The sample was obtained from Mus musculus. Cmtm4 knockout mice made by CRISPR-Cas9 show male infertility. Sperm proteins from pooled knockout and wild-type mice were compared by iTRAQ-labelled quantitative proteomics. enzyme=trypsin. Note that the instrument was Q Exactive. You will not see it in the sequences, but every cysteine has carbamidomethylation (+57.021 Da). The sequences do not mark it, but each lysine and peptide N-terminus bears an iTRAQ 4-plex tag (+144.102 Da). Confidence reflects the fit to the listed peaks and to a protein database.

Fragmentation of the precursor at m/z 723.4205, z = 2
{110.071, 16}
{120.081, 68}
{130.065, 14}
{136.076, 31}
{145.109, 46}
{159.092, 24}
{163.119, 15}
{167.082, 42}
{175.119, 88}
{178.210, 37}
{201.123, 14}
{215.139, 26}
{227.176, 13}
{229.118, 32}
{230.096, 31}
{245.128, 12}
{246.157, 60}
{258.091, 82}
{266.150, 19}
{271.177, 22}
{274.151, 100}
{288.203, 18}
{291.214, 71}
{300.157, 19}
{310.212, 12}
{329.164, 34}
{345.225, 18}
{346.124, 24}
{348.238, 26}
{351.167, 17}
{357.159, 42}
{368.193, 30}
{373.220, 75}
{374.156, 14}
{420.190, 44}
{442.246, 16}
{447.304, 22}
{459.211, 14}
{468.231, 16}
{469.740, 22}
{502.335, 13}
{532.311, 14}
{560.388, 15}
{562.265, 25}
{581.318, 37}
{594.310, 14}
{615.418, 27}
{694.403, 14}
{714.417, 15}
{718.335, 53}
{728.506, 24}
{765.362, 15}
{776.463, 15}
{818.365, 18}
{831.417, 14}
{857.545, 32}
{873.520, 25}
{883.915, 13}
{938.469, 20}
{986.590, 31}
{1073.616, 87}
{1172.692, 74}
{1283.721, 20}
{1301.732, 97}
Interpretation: EVSEEILTILR (very high, 99%)
Modifications: only the fixed ones | Elemental formula: C61[13C]3H112N15[15N]O21 | Theoretical neutral mass: 1444.8259 Da | Precursor error: +0.4 ppm | Intensity explained: 42% | Bond coverage: 9 of 10 | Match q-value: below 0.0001 | Stretches of unproven order: T8-I9
Fragment ions: 274.151 is b1, 175.119 is y1, 1073.616 is y9, 373.220 is b2, 1172.692 is y10, 246.157 is a1, 718.335 is b5, 145.109 is cleaved tag, 857.545 is y7, 986.590 is y8, 615.418 is y5, 346.124 is internal SEE, 728.506 is y6, 271.177 is y2-NH3, 288.203 is y2, 345.225 is a2, 442.246 is b3-H2O, 714.417 is precursor-H2O++, 459.211 is internal SEEI, 831.417 is b6, 502.335 is y4